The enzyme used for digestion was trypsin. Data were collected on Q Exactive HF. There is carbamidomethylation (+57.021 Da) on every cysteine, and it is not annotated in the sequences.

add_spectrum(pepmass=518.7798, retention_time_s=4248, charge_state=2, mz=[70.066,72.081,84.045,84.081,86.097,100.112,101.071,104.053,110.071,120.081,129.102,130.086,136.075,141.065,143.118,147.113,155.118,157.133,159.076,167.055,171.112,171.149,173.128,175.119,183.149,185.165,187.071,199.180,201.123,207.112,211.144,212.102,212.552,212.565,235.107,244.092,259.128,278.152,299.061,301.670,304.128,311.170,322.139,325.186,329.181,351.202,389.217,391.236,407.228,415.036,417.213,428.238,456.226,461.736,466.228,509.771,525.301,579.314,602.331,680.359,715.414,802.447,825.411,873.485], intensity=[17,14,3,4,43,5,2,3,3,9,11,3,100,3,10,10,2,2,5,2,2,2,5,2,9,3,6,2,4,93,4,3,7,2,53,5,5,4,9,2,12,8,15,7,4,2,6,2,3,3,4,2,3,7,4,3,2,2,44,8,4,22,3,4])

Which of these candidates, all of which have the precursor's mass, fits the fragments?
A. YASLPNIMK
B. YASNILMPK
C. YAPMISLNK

Candidate A, YASLPNIMK.

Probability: 99%
Peak assignments: imm(Y) at 136.08 | a2 at 207.11 | b2 at 235.11 | y5 at 602.33 | imm(L/I) at 86.10 | y7 at 802.45 | imm(P) at 70.07 | b3 at 322.14 | b3-H2O at 304.13 | y1-H2O at 129.10 | y1 at 147.11 | internal LP-CO at 183.15 | internal LPN at 325.19 | internal SL-CO at 173.13 | internal AS at 159.08 | internal LP at 211.14 | imm(K-NH3) at 84.08 | y2 at 278.15 | b4-H2O at 417.21 | y8 at 873.49 | y6 at 715.41 | internal SL at 201.12 | y1-NH3 at 130.09 | internal PN at 212.10 | internal PNIM at 456.23 | internal AS-H2O at 141.07 | imm(M) at 104.05 | precursor-H2O^2 at 509.77 | y8-H2O^2 at 428.24 | y5^2 at 301.67 | y3 at 391.24